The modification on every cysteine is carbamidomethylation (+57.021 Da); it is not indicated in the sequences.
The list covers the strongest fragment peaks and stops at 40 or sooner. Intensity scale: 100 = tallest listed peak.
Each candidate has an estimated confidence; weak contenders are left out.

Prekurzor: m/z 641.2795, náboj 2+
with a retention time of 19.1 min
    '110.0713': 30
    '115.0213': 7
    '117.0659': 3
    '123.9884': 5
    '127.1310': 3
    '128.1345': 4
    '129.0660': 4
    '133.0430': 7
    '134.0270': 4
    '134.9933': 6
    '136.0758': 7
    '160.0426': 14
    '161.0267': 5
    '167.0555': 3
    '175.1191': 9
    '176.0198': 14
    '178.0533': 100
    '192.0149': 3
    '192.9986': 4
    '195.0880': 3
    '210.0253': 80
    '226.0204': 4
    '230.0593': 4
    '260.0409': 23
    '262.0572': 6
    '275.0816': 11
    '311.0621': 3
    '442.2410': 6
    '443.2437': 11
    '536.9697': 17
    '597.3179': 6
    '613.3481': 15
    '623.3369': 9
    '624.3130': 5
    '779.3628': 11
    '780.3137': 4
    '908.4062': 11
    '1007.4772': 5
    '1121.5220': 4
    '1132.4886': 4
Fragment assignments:
133.0430  a1
275.0816  b2
779.3628  y6
908.4062  y7
1007.4772  y8
1121.5220  y9
Rank 1: CNVEGQCMRK (90%)
Modified residues: only the fixed ones
Monoisotopic mass: 1280.5424 Da
Share of listed intensity explained: 10%
Source protein: Cadherin-16 (Cdh16, O88338)
Location: 766-775
Organism: Mus musculus
Neutral mass: 1280.544 Da
Order not fixed by the main ion series: G5-K10

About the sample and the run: Species in the dataset: Acyrthosiphon pisum and Mus musculus. Experimental condition: material: tissue membrane protein fraction (pooled TMT mix of six tissues); tmt channels: kidney, heart, brain, liver, brown adipose tissue, white adipose tissue (2 replicates each), tissue mixture; extract: SDC-ACE enriched de-palmitoylated peptides; method: TMTpro labelling, high pH RP fractionation, Orbitrap Exploris 480, HCD; fraction: high pH fraction 03. Digest: trypsin. Fragmentation = HCD.